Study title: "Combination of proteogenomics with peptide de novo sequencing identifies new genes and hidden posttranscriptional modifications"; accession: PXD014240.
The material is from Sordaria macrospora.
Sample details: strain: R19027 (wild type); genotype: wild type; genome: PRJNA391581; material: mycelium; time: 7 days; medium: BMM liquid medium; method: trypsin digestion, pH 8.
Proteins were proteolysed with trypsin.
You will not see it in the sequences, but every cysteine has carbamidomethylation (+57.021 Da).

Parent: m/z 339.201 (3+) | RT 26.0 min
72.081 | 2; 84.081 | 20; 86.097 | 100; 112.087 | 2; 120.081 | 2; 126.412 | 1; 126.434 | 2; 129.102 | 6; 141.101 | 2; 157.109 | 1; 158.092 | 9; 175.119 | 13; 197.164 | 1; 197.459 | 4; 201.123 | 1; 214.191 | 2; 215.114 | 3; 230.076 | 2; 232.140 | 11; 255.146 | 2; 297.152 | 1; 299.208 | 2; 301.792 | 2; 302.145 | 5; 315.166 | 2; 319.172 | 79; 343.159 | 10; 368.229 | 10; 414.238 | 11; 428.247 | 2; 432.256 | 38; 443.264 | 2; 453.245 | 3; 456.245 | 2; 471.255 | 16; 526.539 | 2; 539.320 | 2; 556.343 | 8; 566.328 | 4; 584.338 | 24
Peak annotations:
175.119: y1
232.140: y2
319.172: y3
432.256: y4
299.208: b3
414.238: b4
471.255: b5
584.338: b6
157.109: y1-H2O
158.092: y1-NH3
215.114: y2-NH3
302.145: y3-NH3
141.101: b3-H2O++
453.245: b5-H2O
566.328: b6-H2O
214.191: a2
443.264: a5
556.343: a6
201.123: internal LS
230.076: internal GDG
343.159: internal LGDG
84.081: K-NH3 immonium
86.097: L/I immonium
112.087: R-NH3 immonium
Leading candidate: KLGDGLLSGR (99%)
Modifications: none | Chemical formula: C43H78N14O14 | Theoretical neutral mass: 1014.5822 Da | Share of listed intensity explained: 89% | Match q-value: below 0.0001 | Protein match: Ubiquitin carboxyl-terminal hydrolase (SMACR_09023, A0A8S8ZXH7) | Organism: Sordaria macrospora